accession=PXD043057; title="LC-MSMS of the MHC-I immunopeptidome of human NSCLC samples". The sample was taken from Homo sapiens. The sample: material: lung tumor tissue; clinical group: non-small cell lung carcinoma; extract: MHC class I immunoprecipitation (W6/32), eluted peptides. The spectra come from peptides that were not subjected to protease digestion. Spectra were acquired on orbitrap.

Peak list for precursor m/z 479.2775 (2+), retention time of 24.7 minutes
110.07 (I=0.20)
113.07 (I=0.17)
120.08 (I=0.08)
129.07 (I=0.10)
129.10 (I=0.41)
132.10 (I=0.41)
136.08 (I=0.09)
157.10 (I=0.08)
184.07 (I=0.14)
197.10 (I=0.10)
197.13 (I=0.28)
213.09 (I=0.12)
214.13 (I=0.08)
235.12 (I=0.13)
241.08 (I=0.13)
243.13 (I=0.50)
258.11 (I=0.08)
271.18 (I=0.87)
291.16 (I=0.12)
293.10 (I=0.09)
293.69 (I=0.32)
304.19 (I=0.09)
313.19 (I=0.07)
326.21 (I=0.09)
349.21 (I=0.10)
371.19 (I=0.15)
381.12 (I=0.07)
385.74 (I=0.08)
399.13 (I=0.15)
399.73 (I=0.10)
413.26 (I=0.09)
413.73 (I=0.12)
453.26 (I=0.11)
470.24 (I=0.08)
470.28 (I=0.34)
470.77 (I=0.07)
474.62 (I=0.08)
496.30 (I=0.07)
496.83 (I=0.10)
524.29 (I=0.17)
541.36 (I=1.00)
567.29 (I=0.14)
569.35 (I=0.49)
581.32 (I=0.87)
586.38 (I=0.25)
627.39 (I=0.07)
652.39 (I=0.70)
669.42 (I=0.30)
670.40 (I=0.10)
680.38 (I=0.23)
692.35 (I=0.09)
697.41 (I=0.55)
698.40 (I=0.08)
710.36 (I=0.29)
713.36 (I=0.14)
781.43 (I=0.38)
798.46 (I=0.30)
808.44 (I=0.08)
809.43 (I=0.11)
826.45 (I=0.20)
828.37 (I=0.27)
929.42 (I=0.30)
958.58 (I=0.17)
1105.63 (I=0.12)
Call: GRKAGVQEL, very high
PTMs: none; Molecular formula: C40H72N14O13; Monoisotopic mass: 956.5403 Da; Intensity explained: 38%; Bond coverage: 6 of 8; Source protein: Probable cation-transporting ATPase 13A4 (ATP13A4, Q4VNC1); Species: Homo sapiens; Observed mass: 956.540 Da; Residues whose order the peaks leave open: G1-R2, K3-A4
Assignments:
  132.10 y1
  197.10 b2-NH3
  214.13 b2
  243.13 y2-H2O
  349.21 b7 2+
  371.19 y3-H2O
  413.26 b4
  413.73 b8 2+
  453.26 b5-NH3
  470.28 b5
  470.77 parent-NH3 2+
  541.36 a6
  569.35 b6
  669.42 a7
  680.38 b7-NH3
  697.41 b7
  798.46 a8
  808.44 b8-H2O
  809.43 b8-NH3
  826.45 b8